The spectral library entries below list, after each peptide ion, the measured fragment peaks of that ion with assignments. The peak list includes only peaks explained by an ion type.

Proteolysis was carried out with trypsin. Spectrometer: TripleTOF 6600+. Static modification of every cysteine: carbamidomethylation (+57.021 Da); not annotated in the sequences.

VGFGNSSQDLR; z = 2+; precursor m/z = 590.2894
- m/z: 120.081 | I: 26 imm. F
- m/z: 129.102 | I: 8 a_2
- m/z: 157.098 | I: 4 b_2
- m/z: 175.120 | I: 4 y_1
- m/z: 288.203 | I: 38 y_2
- m/z: 304.166 | I: 11 b_3
- m/z: 403.232 | I: 6 y_3
- m/z: 430.203 | I: 6 y_8-NH3(2+)
- m/z: 458.201 | I: 9 b_5-NH3
- m/z: 531.284 | I: 13 y_4
- m/z: 581.779 | I: 8 precursor-NH3(2+)
- m/z: 618.314 | I: 28 y_5
- m/z: 705.354 | I: 32 y_6
- m/z: 802.366 | I: 6 y_7-NH3
- m/z: 819.388 | I: 22 y_7
- m/z: 859.402 | I: 6 y_8-NH3
- m/z: 876.417 | I: 49 y_8
- m/z: 892.388 | I: 13 b_9
- m/z: 1006.448 | I: 4 y_9-NH3
- m/z: 1023.487 | I: 15 y_9
- m/z: 1063.484 | I: 8 y_10-NH3
- m/z: 1080.508 | I: 21 y_10
- m/z: 1179.573 | I: 100 precursor
Estimated confidence: secure, 99%

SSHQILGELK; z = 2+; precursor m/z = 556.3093
- m/z: 260.197 | I: 25 y_2
- m/z: 440.186 | I: 25 b_4
- m/z: 469.277 | I: 100 y_8(2+)
- m/z: 512.794 | I: 25 y_9(2+)
- m/z: 547.311 | I: 38 precursor-H2O(2+)
- m/z: 559.354 | I: 41 y_5
- m/z: 672.432 | I: 25 y_6
- m/z: 800.481 | I: 38 y_7
- m/z: 937.562 | I: 11 y_8
- m/z: 965.486 | I: 25 b_9
Estimated confidence: secure, 99%